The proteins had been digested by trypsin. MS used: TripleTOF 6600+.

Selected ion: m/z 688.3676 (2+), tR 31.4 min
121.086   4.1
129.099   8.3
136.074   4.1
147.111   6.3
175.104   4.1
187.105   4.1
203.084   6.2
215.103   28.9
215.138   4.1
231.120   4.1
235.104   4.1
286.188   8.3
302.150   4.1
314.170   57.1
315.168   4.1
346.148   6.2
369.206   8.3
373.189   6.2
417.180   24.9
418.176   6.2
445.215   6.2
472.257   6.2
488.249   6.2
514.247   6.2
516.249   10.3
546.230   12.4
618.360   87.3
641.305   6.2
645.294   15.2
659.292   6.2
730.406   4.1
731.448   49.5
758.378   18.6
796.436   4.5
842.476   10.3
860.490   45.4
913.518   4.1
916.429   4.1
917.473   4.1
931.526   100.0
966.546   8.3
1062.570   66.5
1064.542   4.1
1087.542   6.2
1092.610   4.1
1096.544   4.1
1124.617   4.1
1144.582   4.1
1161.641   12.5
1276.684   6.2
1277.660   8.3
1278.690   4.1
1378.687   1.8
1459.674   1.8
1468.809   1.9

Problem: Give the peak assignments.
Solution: 931.526 [y8] | 618.360 [y5] | 1062.570 [y9] | 314.170 [b3] | 731.448 [y6] | 860.490 [y7] | 215.103 [b2] | 417.180 [int DVMA] | 758.378 [b7] | 645.294 [b6] | 1161.641 [y10] | 516.249 [b5] | 842.476 [y7-H2O] | 147.111 [y1] | 203.084 [int MA] | 373.189 [int PQF] | 445.215 [b4] | 472.257 [int PQFV] | 187.105 [a2] | 913.518 [y8-H2O]

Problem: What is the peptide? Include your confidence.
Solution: VDVMAEIPQFVK (prob. 99%)